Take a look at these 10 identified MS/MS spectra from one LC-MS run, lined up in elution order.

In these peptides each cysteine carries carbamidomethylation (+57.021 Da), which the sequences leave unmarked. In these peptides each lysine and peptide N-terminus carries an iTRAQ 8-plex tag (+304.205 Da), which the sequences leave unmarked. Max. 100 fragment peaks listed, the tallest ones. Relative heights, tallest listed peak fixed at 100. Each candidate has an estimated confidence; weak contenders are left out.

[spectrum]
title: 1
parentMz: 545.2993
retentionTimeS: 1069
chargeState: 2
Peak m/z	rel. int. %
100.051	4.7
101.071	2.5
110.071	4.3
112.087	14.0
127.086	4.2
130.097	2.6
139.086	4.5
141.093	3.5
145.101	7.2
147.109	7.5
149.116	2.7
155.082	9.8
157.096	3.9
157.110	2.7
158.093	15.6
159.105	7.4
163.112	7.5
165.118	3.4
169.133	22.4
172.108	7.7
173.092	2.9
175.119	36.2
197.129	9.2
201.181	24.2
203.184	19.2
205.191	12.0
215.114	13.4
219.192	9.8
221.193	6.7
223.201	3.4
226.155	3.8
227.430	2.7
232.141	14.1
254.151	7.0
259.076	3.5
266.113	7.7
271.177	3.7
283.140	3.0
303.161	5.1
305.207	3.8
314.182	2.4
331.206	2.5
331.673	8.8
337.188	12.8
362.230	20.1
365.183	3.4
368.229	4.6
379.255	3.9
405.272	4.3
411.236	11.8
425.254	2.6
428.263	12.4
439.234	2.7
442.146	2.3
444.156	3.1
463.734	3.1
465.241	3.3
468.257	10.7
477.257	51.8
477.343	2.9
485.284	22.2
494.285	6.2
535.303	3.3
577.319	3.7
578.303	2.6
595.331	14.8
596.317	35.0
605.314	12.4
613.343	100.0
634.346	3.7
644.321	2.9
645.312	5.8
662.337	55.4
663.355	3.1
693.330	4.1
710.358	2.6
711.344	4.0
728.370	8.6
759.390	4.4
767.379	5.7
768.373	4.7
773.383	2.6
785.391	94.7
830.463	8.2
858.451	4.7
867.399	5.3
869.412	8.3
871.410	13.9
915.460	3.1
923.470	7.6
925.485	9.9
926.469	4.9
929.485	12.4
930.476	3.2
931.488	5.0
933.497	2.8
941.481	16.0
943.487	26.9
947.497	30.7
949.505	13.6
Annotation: 175.12 (y1 +R), 232.14 (y2 +G), 331.21 (y3 +V), 428.26 (y4 +P), 485.28 (y5 +G), 613.34 (y6 +Q), 728.37 (y7 +D), 362.23 (b1 +G), 477.26 (b2 +D), 605.31 (b3 +Q), 662.34 (b4 +G), 759.39 (b5 +P), 858.45 (b6 +V), 158.09 (y1-NH3), 215.11 (y2-NH3), 314.18 (y3-NH3), 411.24 (y4-NH3), 468.26 (y5-NH3), 596.32 (y6-NH3), 710.36 (y7-H2O), 711.34 (y7-NH3), 644.32 (b4-H2O), 645.31 (b4-NH3), 577.32 (a3), 634.35 (a4), 830.46 (a6), 127.09 (internal GP-CO), 155.08 (internal GP), 157.10 (internal VG), 169.13 (internal PV-CO), 197.13 (internal PV), 283.14 (internal QGP), 101.07 (immonium Q), 112.09 (immonium R-NH3)
First choice: GDQGPVGR, probability 99%
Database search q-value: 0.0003; Measured neutral mass: 1088.584 Da

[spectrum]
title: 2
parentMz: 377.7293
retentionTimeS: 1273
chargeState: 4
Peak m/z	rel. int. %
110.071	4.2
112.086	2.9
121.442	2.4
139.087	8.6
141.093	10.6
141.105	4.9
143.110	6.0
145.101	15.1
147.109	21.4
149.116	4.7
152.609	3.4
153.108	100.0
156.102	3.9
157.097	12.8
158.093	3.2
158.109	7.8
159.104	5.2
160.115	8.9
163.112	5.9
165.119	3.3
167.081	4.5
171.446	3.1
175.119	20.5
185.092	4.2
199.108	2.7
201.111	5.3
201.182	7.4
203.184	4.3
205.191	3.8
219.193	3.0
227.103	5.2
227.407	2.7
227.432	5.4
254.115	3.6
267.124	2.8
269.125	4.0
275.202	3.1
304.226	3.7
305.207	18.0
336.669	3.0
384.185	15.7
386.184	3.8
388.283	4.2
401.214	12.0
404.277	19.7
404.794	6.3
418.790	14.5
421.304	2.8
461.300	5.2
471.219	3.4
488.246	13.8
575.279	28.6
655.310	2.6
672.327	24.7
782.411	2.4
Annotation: 175.12 (y1 +R), 401.21 (y3 +PE), 201.11 (y3 2+), 488.25 (y4 +S), 575.28 (y5 +S), 672.33 (y6 +P), 336.67 (y6 2+), 404.28 (b1 +V), 418.79 (b2 2+ +K), 158.09 (y1-NH3), 384.19 (y3-NH3), 471.22 (y4-NH3), 655.31 (y6-NH3), 112.09 (immonium R-NH3)
First choice: VKPSSPER, probability 99%
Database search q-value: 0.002; Measured neutral mass: 1506.888 Da

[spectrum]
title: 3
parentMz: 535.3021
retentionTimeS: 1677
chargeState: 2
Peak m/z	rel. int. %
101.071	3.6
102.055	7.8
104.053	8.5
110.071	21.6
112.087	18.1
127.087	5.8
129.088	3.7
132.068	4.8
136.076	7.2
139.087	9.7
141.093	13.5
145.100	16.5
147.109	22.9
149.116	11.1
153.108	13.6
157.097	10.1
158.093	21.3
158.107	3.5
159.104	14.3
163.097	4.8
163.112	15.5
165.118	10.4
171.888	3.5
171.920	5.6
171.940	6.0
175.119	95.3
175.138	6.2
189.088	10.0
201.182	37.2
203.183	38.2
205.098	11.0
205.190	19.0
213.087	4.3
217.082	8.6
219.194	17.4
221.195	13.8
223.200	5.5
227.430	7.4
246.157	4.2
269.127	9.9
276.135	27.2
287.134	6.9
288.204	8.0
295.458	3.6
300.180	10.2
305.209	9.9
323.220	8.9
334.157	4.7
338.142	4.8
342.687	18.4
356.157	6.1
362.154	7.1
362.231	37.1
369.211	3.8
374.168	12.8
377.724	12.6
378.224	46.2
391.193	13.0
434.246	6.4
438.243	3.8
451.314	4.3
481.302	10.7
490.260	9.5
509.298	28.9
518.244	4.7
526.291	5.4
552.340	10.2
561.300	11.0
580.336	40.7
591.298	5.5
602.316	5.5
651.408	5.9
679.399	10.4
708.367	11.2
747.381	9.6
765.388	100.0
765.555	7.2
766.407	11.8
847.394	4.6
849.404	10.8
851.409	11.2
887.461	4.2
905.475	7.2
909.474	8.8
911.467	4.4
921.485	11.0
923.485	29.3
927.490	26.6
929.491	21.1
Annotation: 175.12 (y1 +R), 391.19 (y3 +SE), 490.26 (y4 +V), 561.30 (y5 +A), 708.37 (y6 +F), 362.23 (b1 +G), 509.30 (b2 +F), 580.34 (b3 +A), 679.40 (b4 +V), 158.09 (y1-NH3), 287.13 (y2-NH3), 374.17 (y3-NH3), 481.30 (a2), 552.34 (a3), 651.41 (a4), 526.29 (p-H2O 2+), 102.06 (immonium E), 112.09 (immonium R-NH3), 305.21 (whole tag)
First choice: GFAVSER, probability 95%
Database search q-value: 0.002; From protein: Isochorismatase domain-containing protein 1 (ISOC1, A0A452F7M8); Measured neutral mass: 1068.590 Da

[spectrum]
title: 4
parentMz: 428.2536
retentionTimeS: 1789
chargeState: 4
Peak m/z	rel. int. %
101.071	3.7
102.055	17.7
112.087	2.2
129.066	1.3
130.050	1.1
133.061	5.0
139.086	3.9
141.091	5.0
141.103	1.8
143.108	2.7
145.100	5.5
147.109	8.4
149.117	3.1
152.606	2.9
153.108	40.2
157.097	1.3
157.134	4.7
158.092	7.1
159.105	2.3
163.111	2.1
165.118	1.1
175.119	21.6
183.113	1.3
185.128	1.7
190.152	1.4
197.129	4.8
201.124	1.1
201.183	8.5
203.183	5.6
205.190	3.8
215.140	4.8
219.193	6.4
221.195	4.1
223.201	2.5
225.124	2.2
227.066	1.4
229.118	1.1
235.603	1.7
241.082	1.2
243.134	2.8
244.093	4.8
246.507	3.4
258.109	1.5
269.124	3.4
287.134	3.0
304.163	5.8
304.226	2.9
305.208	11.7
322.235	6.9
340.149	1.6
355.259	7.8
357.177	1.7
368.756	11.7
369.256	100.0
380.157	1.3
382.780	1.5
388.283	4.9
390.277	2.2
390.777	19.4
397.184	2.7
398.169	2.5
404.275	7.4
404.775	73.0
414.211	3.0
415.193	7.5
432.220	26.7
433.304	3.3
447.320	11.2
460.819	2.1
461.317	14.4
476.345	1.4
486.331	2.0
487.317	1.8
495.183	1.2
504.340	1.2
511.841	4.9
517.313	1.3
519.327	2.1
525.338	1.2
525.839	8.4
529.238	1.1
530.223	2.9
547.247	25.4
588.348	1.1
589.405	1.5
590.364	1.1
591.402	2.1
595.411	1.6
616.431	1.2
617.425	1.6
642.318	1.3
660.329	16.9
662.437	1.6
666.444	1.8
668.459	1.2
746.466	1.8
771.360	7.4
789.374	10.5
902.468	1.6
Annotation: 175.12 (y1 +R), 304.16 (y2 +E), 432.22 (y3 +Q), 547.25 (y4 +D), 660.33 (y5 +L), 789.37 (y6 +E), 902.47 (y7 +L), 369.26 (b1 2+ +K), 404.78 (b2 2+ +A), 461.32 (b3 2+ +L), 525.84 (b4 2+ +E), 158.09 (y1-NH3), 287.13 (y2-NH3), 414.21 (y3-H2O), 415.19 (y3-NH3), 529.24 (y4-H2O), 530.22 (y4-NH3), 642.32 (y5-H2O), 771.36 (y6-H2O), 157.13 (internal AL-CO), 185.13 (internal AL), 201.12 (internal LD-CO), 215.14 (internal LE-CO), 225.12 (internal LE-H2O), 229.12 (internal LD), 243.13 (internal LE), 244.09 (internal DQ), 258.11 (internal QE), 357.18 (internal LDQ), 101.07 (immonium Q), 102.06 (immonium E), 112.09 (immonium R-NH3)
First choice: KALELDQER, probability 99%
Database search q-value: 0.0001; Measured neutral mass: 1708.985 Da

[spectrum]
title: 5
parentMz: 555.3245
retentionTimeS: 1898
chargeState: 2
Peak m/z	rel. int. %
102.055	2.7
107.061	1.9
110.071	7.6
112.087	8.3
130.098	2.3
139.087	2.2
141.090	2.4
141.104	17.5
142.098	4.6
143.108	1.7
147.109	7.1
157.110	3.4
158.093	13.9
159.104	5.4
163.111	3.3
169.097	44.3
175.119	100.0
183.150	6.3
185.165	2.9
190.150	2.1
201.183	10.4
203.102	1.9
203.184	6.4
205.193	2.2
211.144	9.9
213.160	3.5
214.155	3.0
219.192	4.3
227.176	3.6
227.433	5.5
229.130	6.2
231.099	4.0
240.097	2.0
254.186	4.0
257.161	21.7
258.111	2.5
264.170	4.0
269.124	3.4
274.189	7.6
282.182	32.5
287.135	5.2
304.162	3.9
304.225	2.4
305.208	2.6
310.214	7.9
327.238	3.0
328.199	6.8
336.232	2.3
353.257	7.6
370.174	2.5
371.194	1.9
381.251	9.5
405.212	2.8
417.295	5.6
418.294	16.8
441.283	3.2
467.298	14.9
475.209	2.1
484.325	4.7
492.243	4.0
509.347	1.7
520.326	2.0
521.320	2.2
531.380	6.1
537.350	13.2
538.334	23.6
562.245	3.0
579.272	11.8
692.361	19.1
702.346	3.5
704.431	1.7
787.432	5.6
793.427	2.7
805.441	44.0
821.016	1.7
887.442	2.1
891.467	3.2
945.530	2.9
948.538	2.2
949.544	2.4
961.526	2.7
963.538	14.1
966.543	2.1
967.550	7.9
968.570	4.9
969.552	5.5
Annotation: 175.12 (y1 +R), 304.16 (y2 +E), 405.21 (y3 +T), 492.24 (y4 +S), 579.27 (y5 +S), 692.36 (y6 +L), 418.29 (b1 +L), 531.38 (b2 +L), 157.11 (y1-H2O), 158.09 (y1-NH3), 287.14 (y2-NH3), 475.21 (y4-NH3), 562.25 (y5-NH3), 102.06 (immonium E), 112.09 (immonium R-NH3)
First choice: LLSSTER, probability 98%
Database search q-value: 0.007; From protein: Dipeptidyl peptidase 3 (DPP3, A0A452DQI5); Measured neutral mass: 1108.634 Da

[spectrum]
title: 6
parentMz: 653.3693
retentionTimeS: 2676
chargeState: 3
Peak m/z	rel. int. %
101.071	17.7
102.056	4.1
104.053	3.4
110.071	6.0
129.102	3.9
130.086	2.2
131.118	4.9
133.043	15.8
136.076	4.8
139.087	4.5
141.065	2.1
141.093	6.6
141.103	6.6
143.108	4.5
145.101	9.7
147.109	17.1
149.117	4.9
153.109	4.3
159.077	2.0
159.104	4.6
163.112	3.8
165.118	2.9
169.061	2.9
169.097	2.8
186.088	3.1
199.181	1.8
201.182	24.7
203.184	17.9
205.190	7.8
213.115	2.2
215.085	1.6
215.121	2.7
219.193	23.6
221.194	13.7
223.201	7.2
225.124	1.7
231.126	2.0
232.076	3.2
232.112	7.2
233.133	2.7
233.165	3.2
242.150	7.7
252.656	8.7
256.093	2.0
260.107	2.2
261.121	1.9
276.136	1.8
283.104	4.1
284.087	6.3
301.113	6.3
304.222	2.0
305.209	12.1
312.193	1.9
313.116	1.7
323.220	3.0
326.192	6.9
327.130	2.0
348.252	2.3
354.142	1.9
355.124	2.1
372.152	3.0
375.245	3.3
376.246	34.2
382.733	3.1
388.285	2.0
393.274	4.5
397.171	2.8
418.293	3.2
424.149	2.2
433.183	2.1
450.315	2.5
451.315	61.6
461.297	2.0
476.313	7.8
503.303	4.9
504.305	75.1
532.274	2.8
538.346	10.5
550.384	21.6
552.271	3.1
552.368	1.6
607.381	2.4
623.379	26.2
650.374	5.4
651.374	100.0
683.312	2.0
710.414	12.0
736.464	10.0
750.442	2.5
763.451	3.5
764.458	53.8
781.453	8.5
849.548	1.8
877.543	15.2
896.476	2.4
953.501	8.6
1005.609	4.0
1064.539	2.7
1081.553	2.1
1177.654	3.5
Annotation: 451.32 (y1 +K), 550.38 (y2 +V), 710.41 (y3 +C), 781.45 (y4 +A), 896.48 (y5 +D), 953.50 (y6 +G), 1081.55 (y7 +Q), 376.25 (b1 +A), 504.31 (b2 +Q), 651.37 (b3 +F), 764.46 (b4 +I), 877.54 (b5 +L), 1005.61 (b6 +Q), 1177.65 (b8 +GD), 1064.54 (y7-NH3), 532.27 (y7-H2O 2+), 348.25 (a1), 476.31 (a2), 623.38 (a3), 736.46 (a4), 849.55 (a5), 186.09 (internal QG), 232.11 (internal CV-CO), 242.15 (internal LQ), 260.11 (internal CV), 301.11 (internal QGD), 372.15 (internal QGDA), 101.07 (immonium Q), 133.04 (immonium C(cam)), 305.21 (whole tag)
First choice: AQFILQGDACVK, probability 99%
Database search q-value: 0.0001; Measured neutral mass: 1957.086 Da

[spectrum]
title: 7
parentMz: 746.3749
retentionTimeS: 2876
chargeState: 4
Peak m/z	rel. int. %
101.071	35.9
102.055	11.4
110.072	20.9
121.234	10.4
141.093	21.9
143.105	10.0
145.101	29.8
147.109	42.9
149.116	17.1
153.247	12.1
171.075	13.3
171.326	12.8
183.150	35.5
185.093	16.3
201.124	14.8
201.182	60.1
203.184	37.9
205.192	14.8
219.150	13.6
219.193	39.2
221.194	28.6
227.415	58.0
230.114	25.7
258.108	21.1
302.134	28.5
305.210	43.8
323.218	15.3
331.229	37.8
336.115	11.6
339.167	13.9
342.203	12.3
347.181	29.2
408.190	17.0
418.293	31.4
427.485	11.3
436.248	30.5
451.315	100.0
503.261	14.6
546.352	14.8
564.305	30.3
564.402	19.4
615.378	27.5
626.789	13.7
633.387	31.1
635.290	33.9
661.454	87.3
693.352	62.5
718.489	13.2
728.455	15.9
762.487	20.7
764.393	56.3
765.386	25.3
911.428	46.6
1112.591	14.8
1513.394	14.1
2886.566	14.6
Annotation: 451.32 (y1 +K), 564.40 (y2 +I), 661.45 (y3 +P), 331.23 (y3 2+), 436.25 (b1 +M), 564.31 (b2 +Q), 693.35 (b3 +E), 764.39 (b4 +A), 911.43 (b5 +M[Oxidation]), 302.13 (internal VSD), 101.07 (immonium Q), 102.06 (immonium E), 305.21 (whole tag)
First choice: MQEAM[Oxidation]TQEVSDVFSDTTTPIK, probability 90%
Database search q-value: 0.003; Measured neutral mass: 2981.470 Da

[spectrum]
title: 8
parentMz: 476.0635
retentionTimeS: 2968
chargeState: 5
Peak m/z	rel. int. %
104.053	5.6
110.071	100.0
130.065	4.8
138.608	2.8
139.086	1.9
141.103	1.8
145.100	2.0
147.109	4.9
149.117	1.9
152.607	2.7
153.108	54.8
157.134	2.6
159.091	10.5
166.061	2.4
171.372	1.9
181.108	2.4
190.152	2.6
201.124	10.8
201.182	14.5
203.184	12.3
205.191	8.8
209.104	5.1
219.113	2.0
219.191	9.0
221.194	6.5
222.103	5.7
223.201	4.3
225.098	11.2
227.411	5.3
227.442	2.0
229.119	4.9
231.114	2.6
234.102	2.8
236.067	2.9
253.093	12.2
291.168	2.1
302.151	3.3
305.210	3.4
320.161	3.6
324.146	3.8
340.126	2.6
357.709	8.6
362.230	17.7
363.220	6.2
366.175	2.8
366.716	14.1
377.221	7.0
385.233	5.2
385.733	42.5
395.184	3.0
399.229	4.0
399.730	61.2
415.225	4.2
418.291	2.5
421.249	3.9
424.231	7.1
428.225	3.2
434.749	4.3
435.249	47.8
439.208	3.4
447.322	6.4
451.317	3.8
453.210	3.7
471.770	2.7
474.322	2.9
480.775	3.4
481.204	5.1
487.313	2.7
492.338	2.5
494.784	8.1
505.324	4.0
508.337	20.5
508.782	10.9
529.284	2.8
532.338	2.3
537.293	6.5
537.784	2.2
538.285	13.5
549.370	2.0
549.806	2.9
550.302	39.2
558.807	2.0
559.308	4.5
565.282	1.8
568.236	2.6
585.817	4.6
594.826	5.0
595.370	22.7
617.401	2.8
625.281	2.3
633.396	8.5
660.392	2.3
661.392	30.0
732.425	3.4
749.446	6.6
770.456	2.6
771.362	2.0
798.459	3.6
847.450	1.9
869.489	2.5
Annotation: 451.32 (y1 +K), 508.34 (y2 +G), 595.37 (y3 +S), 732.43 (y4 +H), 366.72 (y4 2+), 847.45 (y5 +D), 424.23 (y5 2+), 480.78 (y6 2+ +L), 538.29 (y7 2+ +D), 362.23 (b1 +G), 661.39 (b3 +IW), 798.46 (b4 +H), 399.73 (b4 2+), 869.49 (b5 +A), 435.25 (b5 2+), 508.78 (b6 2+ +F), 559.31 (b7 2+ +T), 594.83 (b8 2+ +A), 357.71 (y4-H2O 2+), 415.23 (y5-H2O 2+), 471.77 (y6-H2O 2+), 529.28 (y7-H2O 2+), 550.30 (b7-H2O 2+), 585.82 (b8-H2O 2+), 447.32 (a2), 633.40 (a3), 770.46 (a4), 181.11 (internal HA-CO), 201.12 (internal LD-CO), 209.10 (internal HA), 219.11 (internal AF), 225.10 (internal HS), 229.12 (internal LD), 253.09 (internal DH), 302.15 (internal AFT-H2O), 320.16 (internal AFT), 324.15 (internal WH), 340.13 (internal DHS), 366.18 (internal LDH), 395.18 (internal WHA), 453.21 (internal LDHS), 481.20 (internal DLDH), 110.07 (immonium H), 159.09 (immonium W), 305.21 (whole tag)
First choice: GIWHAFTALDLDHSGK, probability 99%
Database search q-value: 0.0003; Measured neutral mass: 2375.281 Da

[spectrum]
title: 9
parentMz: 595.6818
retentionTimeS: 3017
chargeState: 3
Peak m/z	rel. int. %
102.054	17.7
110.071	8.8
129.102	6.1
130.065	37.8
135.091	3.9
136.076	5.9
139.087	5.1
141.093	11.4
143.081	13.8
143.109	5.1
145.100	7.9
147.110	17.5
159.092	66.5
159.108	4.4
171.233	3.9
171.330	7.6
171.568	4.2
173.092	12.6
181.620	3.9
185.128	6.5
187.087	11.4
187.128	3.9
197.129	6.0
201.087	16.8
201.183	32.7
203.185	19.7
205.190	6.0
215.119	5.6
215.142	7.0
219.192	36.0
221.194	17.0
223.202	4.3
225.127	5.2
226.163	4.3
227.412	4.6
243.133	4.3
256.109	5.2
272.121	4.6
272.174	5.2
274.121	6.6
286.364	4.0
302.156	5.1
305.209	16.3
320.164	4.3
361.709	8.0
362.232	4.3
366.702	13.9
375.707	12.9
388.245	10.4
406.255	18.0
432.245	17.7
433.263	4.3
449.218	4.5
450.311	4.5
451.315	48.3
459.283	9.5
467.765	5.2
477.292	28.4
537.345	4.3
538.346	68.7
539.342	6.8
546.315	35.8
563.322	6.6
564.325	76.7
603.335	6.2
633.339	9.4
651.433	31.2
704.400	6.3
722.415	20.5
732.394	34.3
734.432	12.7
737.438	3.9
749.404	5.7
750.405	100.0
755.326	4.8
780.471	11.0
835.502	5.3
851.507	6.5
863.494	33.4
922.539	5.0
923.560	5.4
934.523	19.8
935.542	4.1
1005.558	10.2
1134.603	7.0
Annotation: 451.32 (y1 +K), 226.16 (y1 2+), 538.35 (y2 +S), 651.43 (y3 +L), 780.47 (y4 +E), 851.51 (y5 +A), 922.54 (y6 +A), 406.26 (b1 +T), 477.29 (b2 +A), 564.33 (b3 +S), 750.41 (b4 +W), 863.49 (b5 +L), 934.52 (b6 +A), 1005.56 (b7 +A), 1134.60 (b8 +E), 459.28 (b2-H2O), 546.32 (b3-H2O), 732.39 (b4-H2O), 143.08 (internal AA), 173.09 (internal AE-CO), 185.13 (internal LA), 201.09 (internal AE), 243.13 (internal EL), 272.12 (internal AAE), 102.05 (immonium E), 159.09 (immonium W), 305.21 (whole tag)
First choice: TASWLAAELSK, probability 99%
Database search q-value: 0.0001; Measured neutral mass: 1784.024 Da

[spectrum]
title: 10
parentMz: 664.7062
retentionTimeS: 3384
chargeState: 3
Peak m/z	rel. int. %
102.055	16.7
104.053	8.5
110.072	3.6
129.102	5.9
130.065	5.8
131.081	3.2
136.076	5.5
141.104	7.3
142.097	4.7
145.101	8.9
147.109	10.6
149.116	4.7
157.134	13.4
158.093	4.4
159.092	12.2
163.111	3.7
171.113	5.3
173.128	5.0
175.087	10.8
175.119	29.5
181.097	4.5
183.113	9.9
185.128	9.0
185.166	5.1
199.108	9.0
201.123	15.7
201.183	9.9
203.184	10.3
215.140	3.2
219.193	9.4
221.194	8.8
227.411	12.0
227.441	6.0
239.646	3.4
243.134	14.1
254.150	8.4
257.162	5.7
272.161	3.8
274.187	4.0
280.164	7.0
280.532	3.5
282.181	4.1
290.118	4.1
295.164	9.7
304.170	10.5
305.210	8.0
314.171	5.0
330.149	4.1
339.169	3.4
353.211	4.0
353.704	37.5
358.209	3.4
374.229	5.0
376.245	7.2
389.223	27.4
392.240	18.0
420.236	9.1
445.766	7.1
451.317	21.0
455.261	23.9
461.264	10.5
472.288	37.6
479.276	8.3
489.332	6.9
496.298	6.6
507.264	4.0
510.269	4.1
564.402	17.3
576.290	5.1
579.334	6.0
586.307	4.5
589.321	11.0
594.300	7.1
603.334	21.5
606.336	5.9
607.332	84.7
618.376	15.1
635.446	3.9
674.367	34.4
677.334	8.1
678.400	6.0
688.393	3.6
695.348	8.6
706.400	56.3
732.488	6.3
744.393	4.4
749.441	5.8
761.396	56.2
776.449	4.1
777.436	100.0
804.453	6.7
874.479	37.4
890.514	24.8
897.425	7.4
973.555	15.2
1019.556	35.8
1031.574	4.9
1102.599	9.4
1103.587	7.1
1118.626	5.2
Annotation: 175.12 (y1 +R), 274.19 (y2 +V), 472.29 (y4 +PT), 603.33 (y5 +M), 674.37 (y6 +A), 761.40 (y7 +S), 874.48 (y8 +L), 973.56 (y9 +V), 1102.60 (y10 +E), 392.24 (b1 +S), 479.28 (b2 +S), 607.33 (b3 +Q), 706.40 (b4 +V), 777.44 (b5 +A), 890.51 (b6 +I), 1019.56 (b7 +E), 1118.63 (b8 +V), 158.09 (y1-NH3), 257.16 (y2-NH3), 358.21 (y3-NH3), 455.26 (y4-NH3), 586.31 (y5-NH3), 461.26 (b2-H2O), 589.32 (b3-H2O), 688.39 (b4-H2O), 579.33 (a3), 749.44 (a5), 157.13 (internal AI-CO), 171.11 (internal VA), 173.13 (internal LS-CO), 181.10 (internal PT-H2O), 183.11 (internal LS-H2O), 185.13 (internal AI), 199.11 (internal PT), 201.12 (internal LS), 215.14 (internal IE-CO), 243.13 (internal IE), 254.15 (internal LSA-H2O), 272.16 (internal LSA), 290.12 (internal SAM), 314.17 (internal AIE), 330.15 (internal MPT), 102.06 (immonium E), 104.05 (immonium M), 305.21 (whole tag)
First choice: SSQVAIEVLSAMPTVR, probability 99%
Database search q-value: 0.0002; Measured neutral mass: 1991.097 Da

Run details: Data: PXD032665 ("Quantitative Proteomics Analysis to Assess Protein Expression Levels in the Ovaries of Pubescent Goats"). Species of origin: Capra hircus. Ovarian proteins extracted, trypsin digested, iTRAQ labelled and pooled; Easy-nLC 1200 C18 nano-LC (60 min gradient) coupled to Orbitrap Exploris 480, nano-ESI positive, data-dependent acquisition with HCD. Experimental condition: strain: Anhui white goat; material: ovary; itraq mix: prepubertal and pubertal ovaries. The peptides result from digestion with trypsin.